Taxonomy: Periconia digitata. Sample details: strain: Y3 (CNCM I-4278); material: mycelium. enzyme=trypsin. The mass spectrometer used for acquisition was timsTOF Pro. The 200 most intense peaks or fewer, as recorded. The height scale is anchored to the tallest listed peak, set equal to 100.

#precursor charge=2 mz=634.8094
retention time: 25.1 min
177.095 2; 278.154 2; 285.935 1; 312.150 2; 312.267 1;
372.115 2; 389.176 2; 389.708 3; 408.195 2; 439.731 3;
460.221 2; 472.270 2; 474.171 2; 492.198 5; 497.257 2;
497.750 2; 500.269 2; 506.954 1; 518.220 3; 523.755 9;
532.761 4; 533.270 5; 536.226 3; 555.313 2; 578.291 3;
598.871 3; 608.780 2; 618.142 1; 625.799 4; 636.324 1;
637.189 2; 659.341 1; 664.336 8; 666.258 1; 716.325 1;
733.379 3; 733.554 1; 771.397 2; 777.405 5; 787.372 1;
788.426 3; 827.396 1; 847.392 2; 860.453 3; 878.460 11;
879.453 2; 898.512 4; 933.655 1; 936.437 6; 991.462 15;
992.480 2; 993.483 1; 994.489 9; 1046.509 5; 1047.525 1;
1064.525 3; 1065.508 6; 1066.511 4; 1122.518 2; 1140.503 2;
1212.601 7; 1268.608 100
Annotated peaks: 278.154 y2 | 536.226 y4 | 664.336 y5 | 777.405 y6 | 878.460 y7 | 439.731 y7 2+ | 497.257 y8 2+ | 1064.525 y9 | 532.761 y9 2+ | 492.198 b5 | 733.379 b7 | 991.462 b9 | 1122.518 b10 | 389.176 y3-H2O | 518.220 y4-H2O | 860.453 y7-H2O | 1046.509 y9-H2O | 523.755 y9-H2O 2+ | 625.799 precursor-H2O 2+ | 1268.608 precursor | 472.270 internal TLKE | 500.269 internal LKEE
Match: GFADTLKEEMK - confident, 99%
Explained intensity: 68%; Taxon: Periconia digitata; Observed mass: 1267.604 Da; Stretches of unproven order: G1-F2